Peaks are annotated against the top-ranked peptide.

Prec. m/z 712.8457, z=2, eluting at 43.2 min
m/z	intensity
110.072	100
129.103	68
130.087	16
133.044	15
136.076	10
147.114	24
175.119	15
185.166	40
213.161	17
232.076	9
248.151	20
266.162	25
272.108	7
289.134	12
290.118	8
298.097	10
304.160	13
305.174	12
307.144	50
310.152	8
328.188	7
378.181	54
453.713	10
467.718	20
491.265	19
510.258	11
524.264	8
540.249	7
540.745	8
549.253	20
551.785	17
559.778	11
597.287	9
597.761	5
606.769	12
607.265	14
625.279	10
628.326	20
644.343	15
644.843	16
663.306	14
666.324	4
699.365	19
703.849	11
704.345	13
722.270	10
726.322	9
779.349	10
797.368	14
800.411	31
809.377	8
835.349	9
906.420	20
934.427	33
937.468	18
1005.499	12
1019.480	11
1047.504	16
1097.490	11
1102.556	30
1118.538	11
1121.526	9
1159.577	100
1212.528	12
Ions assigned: 147.114 = y1 +K, 307.144 = y2 +C[Carbamidomethyl], 378.181 = y3 +A, 491.265 = y4 +I, 628.326 = y5 +H, 699.365 = y6 +A, 800.411 = y7 +T, 937.468 = y8 +H, 1097.490 = y9 +C[Carbamidomethyl], 549.253 = y9++, 1212.528 = y10 +D, 606.769 = y10++, 663.306 = y11++ +I, 213.161 = b2 +VI, 328.188 = b3 +D, 625.279 = b5 +C[Carbamidomethyl]H, 726.322 = b6 +T, 797.368 = b7 +A, 934.427 = b8 +H, 467.718 = b8++, 1047.504 = b9 +I, 524.264 = b9++, 1118.538 = b10 +A, 559.778 = b10++, 129.103 = y1-H2O, 130.087 = y1-NH3, 289.134 = y2-H2O, 290.118 = y2-NH3, 540.249 = y9-H2O++, 540.745 = y9-NH3++, 597.761 = y10-H2O++, 607.265 = b5-H2O, 779.349 = b7-H2O, 185.166 = a2, 597.287 = a5, 703.849 = p-H2O++, 232.076 = internal-AC[Carbamidomethyl], 298.097 = internal-C[Carbamidomethyl]H, 310.152 = internal-HTA, 110.072 = imm H, 133.044 = imm C(cam), 704.345 = p-H2O++ isotope
Shortlist:
#1 VIDC[Carbamidomethyl]HTAHIAC[Carbamidomethyl]K (0.50)
#2 VLDC[Carbamidomethyl]HTAHIAC[Carbamidomethyl]K (0.50)
Leucine and isoleucine cannot be told apart here.
Measured neutral mass: 1423.677 Da

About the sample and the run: The specimen is from Homo sapiens. Experimental condition: material: cell line; strain: IOSE397. Dissociation method: HCD.